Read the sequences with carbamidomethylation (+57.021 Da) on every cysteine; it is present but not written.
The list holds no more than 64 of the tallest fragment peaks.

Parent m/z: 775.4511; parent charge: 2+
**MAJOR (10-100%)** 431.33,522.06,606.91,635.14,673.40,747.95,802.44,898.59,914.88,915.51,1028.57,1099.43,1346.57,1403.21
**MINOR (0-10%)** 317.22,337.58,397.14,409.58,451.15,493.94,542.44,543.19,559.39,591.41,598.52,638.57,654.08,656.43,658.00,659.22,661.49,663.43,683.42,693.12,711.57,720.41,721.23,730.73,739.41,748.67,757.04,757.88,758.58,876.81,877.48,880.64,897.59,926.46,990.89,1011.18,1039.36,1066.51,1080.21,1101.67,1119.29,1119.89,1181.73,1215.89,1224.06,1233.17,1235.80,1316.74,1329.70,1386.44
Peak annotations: y3 (317.22), y4 (431.33), y5 (559.39), y6 (673.40), y7 (802.44), y8 (915.51), y9 (1028.57), y10 (1099.43), y11++ (606.91), y12++ (663.43), b4 (451.15), b5 (522.06), b6 (635.14), b7 (748.67), b8 (877.48), b12 (1346.57), y6-NH3 (656.43), y8-NH3 (898.59), b10-H2O (1101.67), b12-NH3 (1329.70)
Candidates, best first:
1) [Gln->pyro-Glu]-QLILAILENQNLGK [99%]
Error: +0.1 ppm; Matched intensity: 70%; Bonds covered: 11 of 13

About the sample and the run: The sample originates from Oryza sativa. Sample conditions: material: undifferentiated cultured cells; extract: tryptic digest; fraction: SCX flow-through. Digestion enzyme: trypsin. Which instrument and fragmentation? LTQ Orbitrap and CID. The fragment scans are low resolution (about ±0.5 m/z).